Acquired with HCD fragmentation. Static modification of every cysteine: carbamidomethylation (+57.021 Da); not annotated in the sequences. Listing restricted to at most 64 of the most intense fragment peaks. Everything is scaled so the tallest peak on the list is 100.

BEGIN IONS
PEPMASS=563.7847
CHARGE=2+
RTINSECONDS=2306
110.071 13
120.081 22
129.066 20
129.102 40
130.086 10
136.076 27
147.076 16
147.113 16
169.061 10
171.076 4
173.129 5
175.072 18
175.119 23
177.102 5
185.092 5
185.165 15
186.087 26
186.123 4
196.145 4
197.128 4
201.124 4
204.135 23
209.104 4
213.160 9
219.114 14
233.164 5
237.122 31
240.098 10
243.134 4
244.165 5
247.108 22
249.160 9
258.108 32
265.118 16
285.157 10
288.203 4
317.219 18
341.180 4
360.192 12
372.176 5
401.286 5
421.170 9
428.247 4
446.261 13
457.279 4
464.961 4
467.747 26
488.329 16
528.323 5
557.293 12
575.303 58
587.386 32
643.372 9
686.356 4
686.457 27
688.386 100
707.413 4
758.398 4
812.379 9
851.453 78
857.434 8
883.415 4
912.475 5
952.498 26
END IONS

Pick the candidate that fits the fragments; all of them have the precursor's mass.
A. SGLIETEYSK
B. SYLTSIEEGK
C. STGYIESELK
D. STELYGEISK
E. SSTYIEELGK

Answer: E
How many b and y ions does each candidate match? 1 for A, 3 for B, 1 for C, 1 for D and 9 for E.

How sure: near certain
Fragment ions:
147.113 → y1
204.135 → y2
317.219 → y3
446.261 → y4
575.303 → y5
688.386 → y6
851.453 → y7
952.498 → y8
175.072 → b2
129.102 → y1-H2O
130.086 → y1-NH3
186.123 → y2-H2O
428.247 → y4-H2O
557.293 → y5-H2O
467.747 → y8-H2O^2+
258.108 → b3-H2O
421.170 → b4-H2O
147.076 → a2
237.122 → internal TY-CO
243.134 → internal IE
247.108 → internal TY-H2O
265.118 → internal TY
372.176 → internal IEE
136.076 → immonium Y